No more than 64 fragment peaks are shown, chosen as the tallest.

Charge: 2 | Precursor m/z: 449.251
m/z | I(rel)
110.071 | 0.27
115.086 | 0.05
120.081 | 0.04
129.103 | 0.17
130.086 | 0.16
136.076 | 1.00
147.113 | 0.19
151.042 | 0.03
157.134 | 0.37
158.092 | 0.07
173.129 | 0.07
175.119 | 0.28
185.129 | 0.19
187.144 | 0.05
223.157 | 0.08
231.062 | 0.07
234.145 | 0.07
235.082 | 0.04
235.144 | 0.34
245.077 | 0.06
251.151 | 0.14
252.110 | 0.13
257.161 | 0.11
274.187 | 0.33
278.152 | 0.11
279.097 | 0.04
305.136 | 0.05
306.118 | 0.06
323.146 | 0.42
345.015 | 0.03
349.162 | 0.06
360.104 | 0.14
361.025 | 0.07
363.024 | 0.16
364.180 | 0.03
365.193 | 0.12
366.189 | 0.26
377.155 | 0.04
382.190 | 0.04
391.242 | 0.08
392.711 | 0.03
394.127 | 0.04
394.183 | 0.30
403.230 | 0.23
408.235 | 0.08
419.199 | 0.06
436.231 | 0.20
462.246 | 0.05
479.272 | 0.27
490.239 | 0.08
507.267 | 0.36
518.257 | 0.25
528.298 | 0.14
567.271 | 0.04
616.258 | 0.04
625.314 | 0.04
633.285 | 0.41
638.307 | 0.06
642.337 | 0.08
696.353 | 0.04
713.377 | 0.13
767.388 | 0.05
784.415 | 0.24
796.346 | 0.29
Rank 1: IAANHLMK (99%)
Modified residues: none
Formula: C39H68N12O10S
Calculated mass: 896.4902 Da
Backbone bonds with an ion: 7 of 7
Neutral mass: 896.487 Da
Stretches of unproven order: none
Annotated peaks: 147.113 y1 | 278.152 y2 | 391.242 y3 | 528.298 y4 | 642.337 y5 | 713.377 y6 | 784.415 y7 | 392.711 y7++ | 185.129 b2 | 507.267 b5 | 129.103 y1-H2O | 130.086 y1-NH3 | 625.314 y5-NH3 | 696.353 y6-NH3 | 767.388 y7-NH3 | 490.239 b5-NH3 | 157.134 a2 | 479.272 a5 | 323.146 internal ANH | 365.193 internal NHL | 382.190 internal HLM | 394.183 internal AANH | 436.231 internal ANHL | 110.071 H immonium

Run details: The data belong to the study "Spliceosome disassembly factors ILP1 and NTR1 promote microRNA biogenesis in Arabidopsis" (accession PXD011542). Taxon: Arabidopsis thaliana. Recorded for this sample: material: flowers; genotype: ILP1-GFP transgenic; treatment: pull-down with ILP1-GFP bait; extract: GFP-Trap immunoprecipitate. Protease for the digest: trypsin. The mass spectrometer used was LTQ Orbitrap Elite, with HCD as the fragmentation method.